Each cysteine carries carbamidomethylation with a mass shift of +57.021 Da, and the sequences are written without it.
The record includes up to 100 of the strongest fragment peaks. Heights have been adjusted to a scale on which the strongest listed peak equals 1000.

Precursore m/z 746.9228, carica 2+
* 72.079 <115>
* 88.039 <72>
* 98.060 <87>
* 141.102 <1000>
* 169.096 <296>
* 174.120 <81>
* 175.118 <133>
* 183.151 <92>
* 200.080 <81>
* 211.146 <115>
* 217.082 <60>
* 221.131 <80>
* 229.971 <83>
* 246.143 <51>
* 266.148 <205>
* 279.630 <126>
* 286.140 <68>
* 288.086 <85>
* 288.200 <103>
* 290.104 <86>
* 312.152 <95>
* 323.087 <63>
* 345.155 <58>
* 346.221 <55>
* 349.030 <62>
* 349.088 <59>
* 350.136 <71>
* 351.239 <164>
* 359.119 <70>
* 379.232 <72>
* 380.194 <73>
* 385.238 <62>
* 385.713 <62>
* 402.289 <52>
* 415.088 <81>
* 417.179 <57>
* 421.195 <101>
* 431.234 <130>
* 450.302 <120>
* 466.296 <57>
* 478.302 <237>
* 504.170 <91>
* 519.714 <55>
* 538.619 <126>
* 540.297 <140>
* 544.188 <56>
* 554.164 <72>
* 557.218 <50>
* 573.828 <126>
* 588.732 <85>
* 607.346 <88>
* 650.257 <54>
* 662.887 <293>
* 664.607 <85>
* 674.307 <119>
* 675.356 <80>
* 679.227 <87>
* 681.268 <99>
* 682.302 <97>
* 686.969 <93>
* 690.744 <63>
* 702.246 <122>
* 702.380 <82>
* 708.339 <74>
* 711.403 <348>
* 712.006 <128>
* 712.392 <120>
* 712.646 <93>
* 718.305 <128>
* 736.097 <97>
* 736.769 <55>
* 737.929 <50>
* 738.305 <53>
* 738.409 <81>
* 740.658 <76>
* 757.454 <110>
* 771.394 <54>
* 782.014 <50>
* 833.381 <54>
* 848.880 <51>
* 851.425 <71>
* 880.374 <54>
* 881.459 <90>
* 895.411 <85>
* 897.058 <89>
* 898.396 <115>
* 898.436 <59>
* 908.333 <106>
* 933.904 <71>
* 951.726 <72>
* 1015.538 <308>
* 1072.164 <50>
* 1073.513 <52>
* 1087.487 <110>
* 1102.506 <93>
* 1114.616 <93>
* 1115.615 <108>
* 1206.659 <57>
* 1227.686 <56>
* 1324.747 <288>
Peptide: APPLVEENEILLR
Match confidence: confident
Other candidates: none in contention
Calculated monoisotopic mass: 1491.8297 Da
Matched intensity: 39%
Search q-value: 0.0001
From protein: tRNA pseudouridine synthase Pus10 (pus10, I3R6A4)
Protein positions: 96-108
Explained peaks:
y1+	175.118
y2+	288.200
y6+	757.454
y8+	1015.538
y9+	1114.616
y10+	1227.686
y11+	1324.747
y11++	662.887
y12++	711.403
b2+	169.096
b3+	266.148
b4+	379.232
b5+	478.302
b6+	607.346
a2+	141.102
a4+	351.239
precursor-H2O++	737.929
precursor-NH3++	738.409
imm(V)	72.079
y9+ 13C	1115.615

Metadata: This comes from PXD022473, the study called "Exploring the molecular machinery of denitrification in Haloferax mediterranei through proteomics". Sampled organism(s): Haloferax mediterranei ATCC 33500. Membrane pellet solubilised with Triton X-100, enriched by DEAE-Sepharose then Q-Sepharose; TCA precipitation, reduction, alkylation, trypsin in-solution digestion, C18 desalting; Agilent 1290 LC with AdvanceBio peptide mapping column, 6550 QTOF, positive ESI, Auto MS/MS top 20. Peptides were generated by digestion with trypsin. For these spectra the fragmentation method was CID.